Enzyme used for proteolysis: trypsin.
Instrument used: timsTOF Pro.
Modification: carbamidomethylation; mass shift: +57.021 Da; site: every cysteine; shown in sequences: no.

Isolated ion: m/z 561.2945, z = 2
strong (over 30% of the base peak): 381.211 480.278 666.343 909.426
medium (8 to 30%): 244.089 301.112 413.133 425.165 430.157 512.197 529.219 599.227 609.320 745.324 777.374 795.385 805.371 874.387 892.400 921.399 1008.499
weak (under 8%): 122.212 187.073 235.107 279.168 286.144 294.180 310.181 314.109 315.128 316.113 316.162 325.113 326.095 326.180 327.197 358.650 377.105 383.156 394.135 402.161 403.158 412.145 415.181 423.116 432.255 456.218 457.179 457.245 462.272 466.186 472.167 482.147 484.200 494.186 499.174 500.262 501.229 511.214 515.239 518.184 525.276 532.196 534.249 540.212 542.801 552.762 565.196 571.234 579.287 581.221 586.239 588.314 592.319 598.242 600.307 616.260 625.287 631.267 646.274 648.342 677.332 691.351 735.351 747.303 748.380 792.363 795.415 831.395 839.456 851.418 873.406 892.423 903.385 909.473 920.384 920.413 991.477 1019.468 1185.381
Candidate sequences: {"LVNEGEVSFK": "99%"}
Modified residues: none
Monoisotopic mass: 1120.5764 Da
Intensity explained: 53%
Backbone bonds with an ion: 8 of 9
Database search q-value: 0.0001
Order taken from the database: F9-K10
Marked peaks: [(294.180, "y2"), (381.211, "y3"), (480.278, "y4"), (609.320, "y5"), (666.343, "y6"), (795.385, "y7"), (909.426, "y8"), (1008.499, "y9"), (327.197, "b3"), (462.272, "y4-H2O"), (777.374, "y7-H2O"), (892.400, "y8-NH3"), (991.477, "y9-NH3"), (235.107, "internal SF"), (244.089, "internal NE"), (301.112, "internal NEG"), (316.113, "internal EGE"), (415.181, "internal EGEV"), (430.157, "internal NEGE")]